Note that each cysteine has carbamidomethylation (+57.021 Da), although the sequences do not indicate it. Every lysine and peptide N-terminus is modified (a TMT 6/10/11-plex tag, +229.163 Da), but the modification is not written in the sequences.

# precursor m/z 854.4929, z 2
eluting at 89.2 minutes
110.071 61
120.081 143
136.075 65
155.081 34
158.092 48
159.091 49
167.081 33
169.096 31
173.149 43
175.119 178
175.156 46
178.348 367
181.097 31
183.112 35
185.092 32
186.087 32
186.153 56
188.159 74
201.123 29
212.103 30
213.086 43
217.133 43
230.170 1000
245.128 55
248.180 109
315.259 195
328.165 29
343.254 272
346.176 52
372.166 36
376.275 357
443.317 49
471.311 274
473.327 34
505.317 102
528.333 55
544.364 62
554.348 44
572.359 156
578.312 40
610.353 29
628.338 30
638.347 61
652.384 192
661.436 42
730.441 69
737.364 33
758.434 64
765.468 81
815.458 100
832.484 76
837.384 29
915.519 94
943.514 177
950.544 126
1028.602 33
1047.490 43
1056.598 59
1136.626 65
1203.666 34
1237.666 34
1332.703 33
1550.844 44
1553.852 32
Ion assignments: whole tag at 230.17, y1 at 376.28, b2 at 471.31, b1 at 343.25, a1 at 315.26, y3 at 652.38, b6 at 943.51, b3 at 572.36, imm F at 120.08, y6 at 950.54, y2 at 505.32, b5 at 815.46, a6 at 915.52, y4 at 765.47, a4 at 730.44, y7 at 1136.63, b4 at 758.43, a3 at 544.36, b7 at 1056.60, imm W at 159.09, a2 at 443.32, int GQ-CO at 158.09, b3-H2O at 554.35, int WGQ at 372.17, b8 at 1203.67, y8 at 1237.67, a7 at 1028.60, b9 at 1332.70, int GQ at 186.09
Assignment: LQTWGQIFEK, confident
Calculated monoisotopic mass: 1706.9761 Da
Error: -2.9 ppm
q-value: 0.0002
From protein: KICSTOR subunit 2 (KICS2, Q96MD2)
Organism: Homo sapiens
Measured neutral mass: 1706.971 Da

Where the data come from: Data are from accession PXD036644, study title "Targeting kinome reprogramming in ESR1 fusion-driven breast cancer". The study's record names Homo sapiens and Mus musculus. Proteins were digested with trypsin. Instrument used: LTQ Orbitrap. Fragmentation used: HCD.